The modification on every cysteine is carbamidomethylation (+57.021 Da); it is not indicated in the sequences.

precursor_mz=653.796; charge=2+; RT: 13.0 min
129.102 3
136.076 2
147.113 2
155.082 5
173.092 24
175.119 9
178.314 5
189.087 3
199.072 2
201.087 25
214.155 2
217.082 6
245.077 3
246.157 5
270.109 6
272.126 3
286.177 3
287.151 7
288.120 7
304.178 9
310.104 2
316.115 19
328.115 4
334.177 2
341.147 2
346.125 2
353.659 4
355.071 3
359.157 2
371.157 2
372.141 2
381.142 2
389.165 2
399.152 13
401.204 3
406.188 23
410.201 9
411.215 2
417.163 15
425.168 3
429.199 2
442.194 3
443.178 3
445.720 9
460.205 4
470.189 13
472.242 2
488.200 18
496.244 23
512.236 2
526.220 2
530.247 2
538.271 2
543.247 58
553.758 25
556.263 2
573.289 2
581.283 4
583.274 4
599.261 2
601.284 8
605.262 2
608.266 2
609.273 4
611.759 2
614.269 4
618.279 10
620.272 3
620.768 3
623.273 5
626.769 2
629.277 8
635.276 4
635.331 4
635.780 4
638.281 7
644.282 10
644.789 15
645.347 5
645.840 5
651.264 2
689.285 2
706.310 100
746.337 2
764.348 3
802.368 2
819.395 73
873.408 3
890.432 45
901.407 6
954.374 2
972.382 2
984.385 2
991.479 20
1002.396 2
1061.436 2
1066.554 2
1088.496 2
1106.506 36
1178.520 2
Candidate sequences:
1) AEDTALYHCAR: 99%
Mods: only the fixed ones | Formula: C54H83N17O19S | Monoisotopic mass: 1305.5772 Da | Matched intensity: 80% | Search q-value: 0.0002 | Source protein: Immunoglobulin heavy variable 3-20 (IGHV3-20, A0A0C4DH32) | Observed mass: 1305.577 Da | Residues whose order the peaks leave open: none
Peak assignments: 706.310 = y5, 819.395 = y6, 543.247 = y4, 890.432 = y7, 1106.506 = y9, 201.087 = b2, 553.758 = y9 2+, 173.092 = a2, 496.244 = y8 2+, 406.188 = y3, 991.479 = y8, 316.115 = b3, 488.200 = b5, 417.163 = b4, 644.789 = prec-H2O 2+, 399.152 = b4-H2O, 470.189 = b5-H2O, 618.279 = y10 2+, 445.720 = y7 2+, 410.201 = y6 2+, 175.119 = y1, 601.284 = b6, 288.120 = a3, 217.082 = internal DT, 901.407 = b8, 246.157 = y2, 609.273 = y10-H2O 2+, 353.659 = y5 2+, 460.205 = a5, 328.115 = internal EDT-H2O, 583.274 = b6-H2O, 401.204 = internal DTAL, 245.077 = internal ED, 286.177 = internal TAL, 873.408 = y7-NH3, 764.348 = b7, 189.087 = internal DT-CO, 573.289 = a6, 346.125 = internal EDT, 1088.496 = y9-H2O, 526.220 = y4-NH3, 802.368 = y6-NH3, 689.285 = y5-NH3, 746.337 = b7-H2O, 136.076 = imm Y, 389.165 = y3-NH3, 199.072 = internal DT-H2O, 1061.436 = b9

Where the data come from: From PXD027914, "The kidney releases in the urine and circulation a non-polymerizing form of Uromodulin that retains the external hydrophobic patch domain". In terms of species, the sample is from Homo sapiens. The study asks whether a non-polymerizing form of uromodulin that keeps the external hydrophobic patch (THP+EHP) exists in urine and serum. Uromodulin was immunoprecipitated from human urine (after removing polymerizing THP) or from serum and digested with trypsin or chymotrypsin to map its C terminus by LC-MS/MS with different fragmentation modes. The sample: method: Orbitrap Fusion Lumos, trypsin digest, EThcD. The peptides come from proteins digested with trypsin. The method of fragmentation was HCD.